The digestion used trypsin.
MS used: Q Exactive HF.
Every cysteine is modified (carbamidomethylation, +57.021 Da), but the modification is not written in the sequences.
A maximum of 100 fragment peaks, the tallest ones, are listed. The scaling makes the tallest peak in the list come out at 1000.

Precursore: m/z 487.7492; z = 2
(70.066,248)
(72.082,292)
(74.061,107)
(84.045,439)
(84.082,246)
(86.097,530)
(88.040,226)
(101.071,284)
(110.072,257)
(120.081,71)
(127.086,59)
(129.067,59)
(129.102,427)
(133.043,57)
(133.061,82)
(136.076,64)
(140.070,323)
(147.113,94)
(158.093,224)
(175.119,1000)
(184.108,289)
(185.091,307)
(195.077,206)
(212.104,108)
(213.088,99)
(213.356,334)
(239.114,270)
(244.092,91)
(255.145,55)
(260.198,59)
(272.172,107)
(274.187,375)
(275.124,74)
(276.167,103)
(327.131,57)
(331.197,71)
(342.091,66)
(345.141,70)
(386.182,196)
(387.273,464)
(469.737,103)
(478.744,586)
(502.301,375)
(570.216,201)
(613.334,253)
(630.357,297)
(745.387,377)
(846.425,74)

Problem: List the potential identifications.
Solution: QTDQDIVR (confidence 99%)

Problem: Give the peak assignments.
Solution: {"y1": 175.119, "precursor-H2O++": 478.744, "imm. L/I": 86.097, "y3": 387.273, "imm. Q-NH3": 84.045, "y6": 745.387, "y2": 274.187, "y4": 502.301, "y5": 630.357, "imm. V": 72.082, "a1": 101.071, "y5-NH3": 613.334, "imm. D": 88.040, "y1-NH3": 158.093, "b5-H2O": 570.216, "b2-H2O": 212.104, "imm. T": 74.061, "b2-NH3": 213.088, "internal DQ": 244.092, "y7": 846.425, "b3": 345.141, "b3-H2O": 327.131}

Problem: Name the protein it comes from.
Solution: V-type proton ATPase subunit E (DPMN_054015, A0A9D4HSQ5), residues 138 to 145.